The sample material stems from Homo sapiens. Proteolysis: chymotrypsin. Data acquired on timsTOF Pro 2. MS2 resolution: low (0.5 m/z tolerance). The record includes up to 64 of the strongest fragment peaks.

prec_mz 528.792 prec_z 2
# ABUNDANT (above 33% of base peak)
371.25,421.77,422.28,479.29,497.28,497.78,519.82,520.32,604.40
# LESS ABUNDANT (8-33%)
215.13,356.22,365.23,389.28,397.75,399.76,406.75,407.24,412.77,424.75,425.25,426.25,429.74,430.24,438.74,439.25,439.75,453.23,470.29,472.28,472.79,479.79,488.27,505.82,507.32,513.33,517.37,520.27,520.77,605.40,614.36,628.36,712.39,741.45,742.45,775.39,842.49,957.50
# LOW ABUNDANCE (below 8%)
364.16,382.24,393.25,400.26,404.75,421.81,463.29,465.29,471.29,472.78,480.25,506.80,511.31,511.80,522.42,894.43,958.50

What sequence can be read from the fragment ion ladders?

The neutral mass of the precursor (m/z 528.792, 2+) is 1055.569 Da.

Here is the y series, read from the C-terminus and starting from water plus a proton (19.018):
y ion 389.28: +370.26 = a stretch that the mass alone does not identify
y ion 517.37: +128.09 = K/Q
y ion 604.40: +87.03 = S
y ion 741.45: +137.05 = H
y ion 842.49: +101.04 = T
y ion 957.50: +115.01 = D
The last y ion falls 99.08 short of MH+, which corresponds to V

b ladder, read from the N-terminal end, beginning with a proton (1.007):
b2 215.13: +214.12 = possibly D + V, or L/I + T (order not shown)
b4 453.23: +238.10 = possibly H + T (order not shown)

From these steps alone: VDTHS(K/Q){370.26}.

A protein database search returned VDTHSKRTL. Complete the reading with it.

RTL weighs 370.233, for the gap of 370.26.
Total: 1055.572 Da calculated, 1055.569 Da from the precursor.

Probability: 0.99
Explained peaks: 604.40 = y5, 421.77 = y7 2+, 519.82 = prec-H2O 2+, 479.29 = y8 2+, 371.25 = y6 2+, 517.37 = y4, 741.45 = y6, 605.40 = y5 M+1, 842.49 = y7, 389.28 = y3, 453.23 = b4, 957.50 = y8, 215.13 = b2, 958.50 = y8 M+1, 522.42 = b5-H2O, 463.29 = b8 2+